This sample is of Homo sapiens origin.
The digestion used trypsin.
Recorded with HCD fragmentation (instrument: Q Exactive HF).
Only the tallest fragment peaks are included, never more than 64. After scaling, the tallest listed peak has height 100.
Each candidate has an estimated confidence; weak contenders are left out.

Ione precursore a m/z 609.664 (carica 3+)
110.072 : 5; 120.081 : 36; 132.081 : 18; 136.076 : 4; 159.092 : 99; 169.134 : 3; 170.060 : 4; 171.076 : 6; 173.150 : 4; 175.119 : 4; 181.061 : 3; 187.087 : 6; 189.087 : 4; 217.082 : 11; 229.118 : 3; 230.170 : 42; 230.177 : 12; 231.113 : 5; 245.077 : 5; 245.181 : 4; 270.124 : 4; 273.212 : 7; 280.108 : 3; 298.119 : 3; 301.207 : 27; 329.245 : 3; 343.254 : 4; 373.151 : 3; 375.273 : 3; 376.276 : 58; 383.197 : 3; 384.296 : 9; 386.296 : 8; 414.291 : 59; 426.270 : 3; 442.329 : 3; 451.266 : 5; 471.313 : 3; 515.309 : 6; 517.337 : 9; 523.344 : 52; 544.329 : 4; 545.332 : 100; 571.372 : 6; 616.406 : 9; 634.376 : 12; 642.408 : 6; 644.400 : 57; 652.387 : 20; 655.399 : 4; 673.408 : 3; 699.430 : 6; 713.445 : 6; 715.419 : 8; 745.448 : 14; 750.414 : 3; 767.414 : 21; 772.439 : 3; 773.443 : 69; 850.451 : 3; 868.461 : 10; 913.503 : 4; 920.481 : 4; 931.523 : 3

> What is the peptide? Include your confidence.
[TMT6plex]-ALMVEWTDEFK[TMT6plex]
Estimated confidence: 0.99

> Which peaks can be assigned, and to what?
120.081 immonium F; 159.092 immonium W; 189.087 TD-CO internal; 217.082 TD internal; 229.118 VE internal; 230.170 cleaved tag; 245.077 DE internal; 273.212 a1; 301.207 b1; 376.276 y1; 386.296 a2; 414.291 b2; 517.337 a3; 523.344 y2; 545.332 b3; 616.406 a4; 634.376 y3-H2O; 644.400 b4; 652.387 y3; 745.448 a5; 767.414 y4; 773.443 b5; 850.451 y5-H2O; 868.461 y5

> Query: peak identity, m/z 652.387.
The annotation at m/z 652.387 is y3, which stands for the last 3 residues (EFK), charge 1+.

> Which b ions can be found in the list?
b1, b2, b3, b4 and b5.

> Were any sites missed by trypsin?
None were missed.

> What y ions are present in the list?
y1, y2, y3, y4 and y5.